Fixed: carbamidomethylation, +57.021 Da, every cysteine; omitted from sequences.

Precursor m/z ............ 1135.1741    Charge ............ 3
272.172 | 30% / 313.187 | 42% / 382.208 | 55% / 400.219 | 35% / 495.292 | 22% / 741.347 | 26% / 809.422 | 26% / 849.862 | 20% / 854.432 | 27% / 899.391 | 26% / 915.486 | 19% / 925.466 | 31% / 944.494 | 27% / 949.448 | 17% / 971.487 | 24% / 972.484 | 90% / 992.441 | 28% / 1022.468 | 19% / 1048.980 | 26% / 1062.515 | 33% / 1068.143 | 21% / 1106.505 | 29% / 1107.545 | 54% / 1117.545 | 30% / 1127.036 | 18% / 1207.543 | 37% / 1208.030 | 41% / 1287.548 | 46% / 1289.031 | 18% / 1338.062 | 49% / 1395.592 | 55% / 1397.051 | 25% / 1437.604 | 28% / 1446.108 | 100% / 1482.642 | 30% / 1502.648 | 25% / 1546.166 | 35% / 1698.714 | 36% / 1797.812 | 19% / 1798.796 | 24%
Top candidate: AIQSLTDTCSDDLSVVTDCMEHALTACHPR
Conf.: 0.99
Also possible: none found
Formula: C137H223N41O52S4; Share of listed intensity explained: 65%; Protein: Retinol dehydrogenase 7 (Rdh7, O88451); Residues: 248-277; Precursor neutral mass: 3402.500 Da; Order not shown by the fragments: A1-Q3, S10-D11, S14-V15, T17-D18, C19-E21, T25-H28, P29-R30
Annotated peaks: 272.172: y(2) | 313.187: b(3) | 382.208: b(4)-H2O | 400.219: b(4) | 495.292: b(5)-H2O | 741.347: y(6) | 849.862: y(14)++ | 854.432: y(7) | 899.391: y(15)++ | 925.466: y(8) | 992.441: y(17)++ | 1048.980: y(18)++ | 1062.515: y(9) | 1106.505: y(19)++ | 1207.543: y(21)++ | 1287.548: y(22)++ | 1338.062: y(23)++ | 1395.592: y(24)++ | 1437.604: y(25)-NH3++ | 1446.108: y(25)++ | 1482.642: y(12) | 1502.648: y(26)++ | 1546.166: y(27)++ | 1698.714: y(14)

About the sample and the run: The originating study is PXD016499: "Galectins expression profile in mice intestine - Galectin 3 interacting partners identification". The analysed material came from Mus musculus. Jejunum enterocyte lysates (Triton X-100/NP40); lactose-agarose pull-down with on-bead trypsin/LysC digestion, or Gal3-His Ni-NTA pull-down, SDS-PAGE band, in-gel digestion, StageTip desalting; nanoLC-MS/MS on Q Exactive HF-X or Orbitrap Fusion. The sample: strain: C57BL/6; material: jejunum enterocytes. The peptides result from digestion with trypsin. Fragmentation was carried out by HCD.